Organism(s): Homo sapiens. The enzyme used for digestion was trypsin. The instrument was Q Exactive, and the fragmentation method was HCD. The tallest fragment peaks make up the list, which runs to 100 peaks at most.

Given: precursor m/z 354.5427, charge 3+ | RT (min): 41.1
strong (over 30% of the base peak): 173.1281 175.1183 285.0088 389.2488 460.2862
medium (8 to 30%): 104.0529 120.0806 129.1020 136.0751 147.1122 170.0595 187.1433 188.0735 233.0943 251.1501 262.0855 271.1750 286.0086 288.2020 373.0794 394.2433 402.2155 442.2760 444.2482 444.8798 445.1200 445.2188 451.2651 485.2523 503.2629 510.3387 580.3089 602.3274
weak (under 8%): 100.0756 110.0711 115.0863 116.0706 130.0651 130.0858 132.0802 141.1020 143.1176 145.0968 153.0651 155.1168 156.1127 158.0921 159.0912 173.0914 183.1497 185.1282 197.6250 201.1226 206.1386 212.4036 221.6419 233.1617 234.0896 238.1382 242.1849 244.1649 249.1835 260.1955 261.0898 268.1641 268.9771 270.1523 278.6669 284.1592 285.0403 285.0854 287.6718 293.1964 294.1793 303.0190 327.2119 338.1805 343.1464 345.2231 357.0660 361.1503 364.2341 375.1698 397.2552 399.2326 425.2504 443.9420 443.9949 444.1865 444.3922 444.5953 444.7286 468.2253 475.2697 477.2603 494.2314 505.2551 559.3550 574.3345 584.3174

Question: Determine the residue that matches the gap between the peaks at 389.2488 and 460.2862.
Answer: Between the peaks lies a gap of 71.0374, matching alanine (A), for which the residue mass is 71.0371.

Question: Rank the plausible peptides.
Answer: {"KLC(+57.02)TVATLR": "99%"}

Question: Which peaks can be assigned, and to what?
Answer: y1-NH3 (158.0921) | y1 (175.1183) | y4-H2O^2 (221.6419) | b2 (242.1849) | y2-NH3 (271.1750) | y2 (288.2020) | internal C(+57.02)TV (361.1503) | internal LC(+57.02)T (375.1698) | y3 (389.2488) | b3 (402.2155) | y4-H2O (442.2760) | b8^2 (444.2482) | y4 (460.2862) | a4 (475.2697) | b4-H2O (485.2523) | b4 (503.2629) | y5 (559.3550) | a5 (574.3345) | b5-H2O (584.3174) | b5 (602.3274)

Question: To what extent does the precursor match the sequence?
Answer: Theory gives m/z 354.5427; the error is then 0.0 ppm.